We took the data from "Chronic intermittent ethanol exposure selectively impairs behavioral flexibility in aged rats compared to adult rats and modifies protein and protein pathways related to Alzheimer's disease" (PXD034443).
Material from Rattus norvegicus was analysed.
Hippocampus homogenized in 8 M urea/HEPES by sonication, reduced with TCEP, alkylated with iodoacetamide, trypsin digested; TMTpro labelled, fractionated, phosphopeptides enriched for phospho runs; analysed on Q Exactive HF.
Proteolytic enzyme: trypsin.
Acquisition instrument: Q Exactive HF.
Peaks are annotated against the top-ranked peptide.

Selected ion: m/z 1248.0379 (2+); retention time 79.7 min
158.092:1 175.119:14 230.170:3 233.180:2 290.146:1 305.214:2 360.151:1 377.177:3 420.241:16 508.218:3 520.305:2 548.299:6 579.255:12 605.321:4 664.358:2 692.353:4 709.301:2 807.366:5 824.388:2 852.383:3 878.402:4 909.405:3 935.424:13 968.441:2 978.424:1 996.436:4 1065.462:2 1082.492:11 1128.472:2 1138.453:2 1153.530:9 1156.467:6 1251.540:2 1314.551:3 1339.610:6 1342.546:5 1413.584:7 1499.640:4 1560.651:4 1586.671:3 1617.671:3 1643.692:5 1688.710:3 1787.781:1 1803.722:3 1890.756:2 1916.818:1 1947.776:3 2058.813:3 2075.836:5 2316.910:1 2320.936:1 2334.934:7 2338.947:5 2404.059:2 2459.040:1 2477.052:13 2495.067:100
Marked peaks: 175.119 y1 +R, 290.146 y2 +D, 377.177 y3 +S, 508.218 y4 +M, 579.255 y5 +A, 807.366 y7 +VE, 878.402 y8 +A, 935.424 y9 +G, 1082.492 y10 +F, 1153.530 y11 +A, 1339.610 y12 +W, 1499.640 y13 +C[Carbamidomethyl], 1586.671 y14 +S, 1643.692 y15 +G, 1803.722 y16 +C[Carbamidomethyl], 1890.756 y17 +S, 1947.776 y18 +G, 2075.836 y19 +Q, 420.241 b1 +[TMTpro]-D, 548.299 b2 +Q, 605.321 b3 +G, 692.353 b4 +S, 852.383 b5 +C[Carbamidomethyl], 909.405 b6 +G, 996.436 b7 +S, 1156.467 b8 +C[Carbamidomethyl], 1342.546 b9 +W, 1413.584 b10 +A, 1560.651 b11 +F, 1617.671 b12 +G, 1688.710 b13 +A, 1787.781 b14 +V, 1916.818 b15 +E, 158.092 y1-NH3, 360.151 y3-NH3, 1065.462 y10-NH3, 2058.813 y19-NH3, 978.424 b7-H2O, 1138.453 b8-H2O, 520.305 a2, 664.358 a4, 824.388 a5, 968.441 a7, 1128.472 a8, 1314.551 a9, 2495.067 prec, 305.214 whole tag
Putative peptide: [TMTpro]-DQGSC[Carbamidomethyl]GSC[Carbamidomethyl]WAFGAVEAMSDR
Est. probability: 99%
Formula: C96[13C]7H156N28[15N]2O36S3 | Matched intensity: 88% | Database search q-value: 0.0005 | Precursor neutral mass: 2494.061 Da